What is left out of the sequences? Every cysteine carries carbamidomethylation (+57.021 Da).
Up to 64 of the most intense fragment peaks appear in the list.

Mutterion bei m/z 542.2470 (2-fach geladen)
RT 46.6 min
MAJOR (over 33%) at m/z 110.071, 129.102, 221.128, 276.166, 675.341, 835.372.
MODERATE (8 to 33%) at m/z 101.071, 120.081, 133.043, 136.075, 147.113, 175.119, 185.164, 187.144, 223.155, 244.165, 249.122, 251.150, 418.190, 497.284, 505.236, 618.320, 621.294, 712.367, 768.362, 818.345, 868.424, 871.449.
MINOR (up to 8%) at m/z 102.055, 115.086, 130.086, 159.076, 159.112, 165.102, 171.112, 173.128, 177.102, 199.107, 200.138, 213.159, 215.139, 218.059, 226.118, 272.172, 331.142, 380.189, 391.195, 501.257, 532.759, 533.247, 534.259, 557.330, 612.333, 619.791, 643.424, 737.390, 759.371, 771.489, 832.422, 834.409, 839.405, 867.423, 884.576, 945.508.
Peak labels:
175.12	y1
276.17	y2
391.20	y3
505.24	y4
618.32	y5
675.34	y6
835.37	y7
418.19	y7++
249.12	b2
818.35	y7-NH3
221.13	a2
533.25	p-H2O++
171.11	internal GL
218.06	internal CG
331.14	internal CGL
120.08	imm. F
133.04	imm. C(cam)
Suggested sequence: TFCGLNDTR - high, 99%
Modifications: only the fixed ones; Formula: C44H70N14O16S; Monoisotopic mass: 1082.4815 Da; Matched intensity: 52%; Bond coverage: 7 of 8; Residues the ladder does not order: T1-F2

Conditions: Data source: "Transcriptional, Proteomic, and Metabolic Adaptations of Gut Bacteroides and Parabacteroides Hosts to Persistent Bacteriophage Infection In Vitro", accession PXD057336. Protease: trypsin. Acquisition details: instrument Orbitrap Exploris 480, fragmentation HCD.